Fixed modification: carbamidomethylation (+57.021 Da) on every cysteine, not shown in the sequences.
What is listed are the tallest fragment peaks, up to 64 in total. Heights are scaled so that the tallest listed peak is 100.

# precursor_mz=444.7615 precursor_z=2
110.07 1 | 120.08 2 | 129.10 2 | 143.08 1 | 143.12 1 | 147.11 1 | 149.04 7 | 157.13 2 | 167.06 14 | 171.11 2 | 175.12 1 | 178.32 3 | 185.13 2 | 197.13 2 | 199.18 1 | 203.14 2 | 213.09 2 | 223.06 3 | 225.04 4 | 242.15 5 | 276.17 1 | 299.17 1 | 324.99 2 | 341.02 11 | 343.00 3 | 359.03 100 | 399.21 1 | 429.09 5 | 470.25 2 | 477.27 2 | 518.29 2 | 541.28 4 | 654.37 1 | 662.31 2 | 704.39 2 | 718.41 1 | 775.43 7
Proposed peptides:
- LGSITQAAK: probable
PTMs: none | Molecular formula: C38H69N11O13 | Theoretical neutral mass: 887.5076 Da | Precursor mass error: +0.9 ppm | Precursor neutral mass: 887.508 Da | Order taken from the database: S3-I4, T5-A8
Marked peaks: 129.10 -> y1-H2O, 143.12 -> a2, 147.11 -> y1, 171.11 -> b2, 518.29 -> y5, 718.41 -> y7, 775.43 -> y8
Further peaks fit a co-eluting peptide: KHAGEFNAGPDIAASHR (4+, m/z 445.22): 175.12 -> y1, 399.21 -> y3, 470.25 -> y4, 541.28 -> y5, 654.37 -> y6

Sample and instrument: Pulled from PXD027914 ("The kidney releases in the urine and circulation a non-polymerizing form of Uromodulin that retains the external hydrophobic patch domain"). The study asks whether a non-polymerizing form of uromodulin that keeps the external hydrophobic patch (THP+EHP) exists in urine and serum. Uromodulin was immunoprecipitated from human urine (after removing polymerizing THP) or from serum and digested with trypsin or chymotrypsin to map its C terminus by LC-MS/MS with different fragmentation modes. Sample details: organism: Homo sapiens; method: Orbitrap Fusion Lumos, trypsin digest, EThcD. Peptides were generated by digestion with trypsin. Tandem mass spectra were obtained by HCD.